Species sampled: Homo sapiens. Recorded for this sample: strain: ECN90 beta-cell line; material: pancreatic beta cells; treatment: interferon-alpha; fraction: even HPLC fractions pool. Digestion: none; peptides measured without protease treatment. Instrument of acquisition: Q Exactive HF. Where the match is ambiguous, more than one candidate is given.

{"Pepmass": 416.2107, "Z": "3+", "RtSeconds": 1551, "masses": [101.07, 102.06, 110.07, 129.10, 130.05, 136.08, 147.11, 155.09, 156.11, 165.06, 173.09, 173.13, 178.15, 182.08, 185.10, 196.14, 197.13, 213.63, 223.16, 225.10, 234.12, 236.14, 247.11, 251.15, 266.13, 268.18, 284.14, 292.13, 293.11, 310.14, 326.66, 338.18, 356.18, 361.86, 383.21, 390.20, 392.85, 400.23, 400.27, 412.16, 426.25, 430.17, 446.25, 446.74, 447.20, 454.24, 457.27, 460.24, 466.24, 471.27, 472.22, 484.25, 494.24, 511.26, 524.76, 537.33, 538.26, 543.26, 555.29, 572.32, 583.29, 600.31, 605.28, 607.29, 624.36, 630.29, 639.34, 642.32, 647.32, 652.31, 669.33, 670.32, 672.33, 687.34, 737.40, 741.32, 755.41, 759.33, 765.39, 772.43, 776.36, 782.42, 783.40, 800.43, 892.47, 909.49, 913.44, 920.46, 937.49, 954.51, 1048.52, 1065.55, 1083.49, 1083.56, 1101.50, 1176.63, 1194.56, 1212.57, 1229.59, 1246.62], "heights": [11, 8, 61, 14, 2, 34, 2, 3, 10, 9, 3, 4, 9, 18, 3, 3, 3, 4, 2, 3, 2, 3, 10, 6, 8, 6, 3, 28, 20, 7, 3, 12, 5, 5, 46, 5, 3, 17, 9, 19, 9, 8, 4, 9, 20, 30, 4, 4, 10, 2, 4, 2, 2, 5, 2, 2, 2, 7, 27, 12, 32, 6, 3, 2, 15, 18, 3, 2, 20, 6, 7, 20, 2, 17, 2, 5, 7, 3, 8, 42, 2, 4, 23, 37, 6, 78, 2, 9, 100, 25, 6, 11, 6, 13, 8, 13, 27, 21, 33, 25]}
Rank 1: KRDAESIHQY [0.99]
PTMs: none
Formula: C53H83N17O18
Calculated mass: 1245.6102 Da
Precursor mass error: +0.1 ppm
Bond coverage: 7 of 9
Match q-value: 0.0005
Protein match: Puromycin-sensitive aminopeptidase (NPEPPS, P55786)
Order taken from the database: K1-D3
Fragment assignments: [(101.07, "immonium Q"), (102.06, "immonium E"), (110.07, "immonium H"), (136.08, "immonium Y"), (182.08, "y1"), (223.16, "internal IH-CO"), (236.14, "b4++"), (251.15, "internal IH"), (266.13, "internal HQ"), (268.18, "b2-NH3"), (292.13, "y2-H2O"), (293.11, "y2-NH3"), (310.14, "y2"), (338.18, "internal SIH"), (383.21, "b3-NH3"), (400.23, "b3"), (430.17, "y3-NH3"), (447.20, "y3"), (454.24, "b4-NH3"), (460.24, "b8-H2O++"), (466.24, "internal SIHQ"), (471.27, "b4"), (472.22, "internal RDAE"), (524.76, "b9-NH3++"), (543.26, "y4-NH3"), (572.32, "a5"), (583.29, "b5-NH3"), (600.31, "b5"), (630.29, "y5-NH3"), (647.32, "y5"), (669.33, "b6-H2O"), (670.32, "b6-NH3"), (687.34, "b6"), (759.33, "y6-NH3"), (772.43, "a7"), (776.36, "y6"), (782.42, "b7-H2O"), (783.40, "b7-NH3"), (800.43, "b7"), (909.49, "a8"), (920.46, "b8-NH3"), (937.49, "b8"), (1048.52, "b9-NH3"), (1065.55, "b9"), (1101.50, "y9-NH3"), (1246.62, "prec")]